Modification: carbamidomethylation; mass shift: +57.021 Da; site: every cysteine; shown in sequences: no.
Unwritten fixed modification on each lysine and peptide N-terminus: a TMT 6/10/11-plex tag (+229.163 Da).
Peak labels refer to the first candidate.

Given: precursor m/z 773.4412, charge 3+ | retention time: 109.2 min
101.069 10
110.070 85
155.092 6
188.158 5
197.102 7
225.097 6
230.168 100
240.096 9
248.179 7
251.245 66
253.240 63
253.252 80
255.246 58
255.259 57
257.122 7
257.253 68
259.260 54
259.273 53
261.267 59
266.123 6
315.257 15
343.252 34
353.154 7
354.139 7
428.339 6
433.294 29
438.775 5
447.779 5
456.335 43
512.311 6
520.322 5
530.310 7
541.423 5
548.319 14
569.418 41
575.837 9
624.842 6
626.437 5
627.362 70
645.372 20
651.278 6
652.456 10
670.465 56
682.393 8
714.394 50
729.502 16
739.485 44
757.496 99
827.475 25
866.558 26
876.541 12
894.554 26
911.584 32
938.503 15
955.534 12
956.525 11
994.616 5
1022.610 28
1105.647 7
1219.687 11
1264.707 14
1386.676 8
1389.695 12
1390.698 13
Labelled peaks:
- 101.069: immonium Q
- 110.070: immonium H
- 197.102: internal SH-28
- 225.097: internal SH
- 230.168: intact tag
- 257.122: internal QQ
- 266.123: internal HQ
- 315.257: a1
- 343.252: b1
- 353.154: internal SHQ
- 428.339: a2
- 433.294: y2
- 438.775: b6-18^2+
- 447.779: b6^2+
- 456.335: b2
- 530.310: y3
- 541.423: a3
- 569.418: b3
- 575.837: b8^2+
- 627.362: y4
- 652.456: b4-18
- 670.465: b4
- 682.393: b10^2+
- 714.394: y5
- 729.502: a5
- 739.485: b5-18
- 757.496: b5
- 827.475: y6
- 866.558: a6
- 876.541: b6-18
- 894.554: b6
- 938.503: y7-17
- 955.534: y7
- 994.616: a7
- 1022.610: b7
- 1264.707: b9
Assignment: LILTSHQQNVQLSPN[Ammonia-loss]GK
Assignment confidence: moderate

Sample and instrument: The sample was prepared from Mytilus galloprovincialis. Recorded for this sample: material: oocytes; multiplexed conditions: seawater control, DMSO 1.5 M, ethylene glycol 1.5 M, each cryoprotectant with flash freezing or monitored slow freezing; fraction: 7. Protein digestion was performed with trypsin. The peptides were measured on LTQ Orbitrap Elite.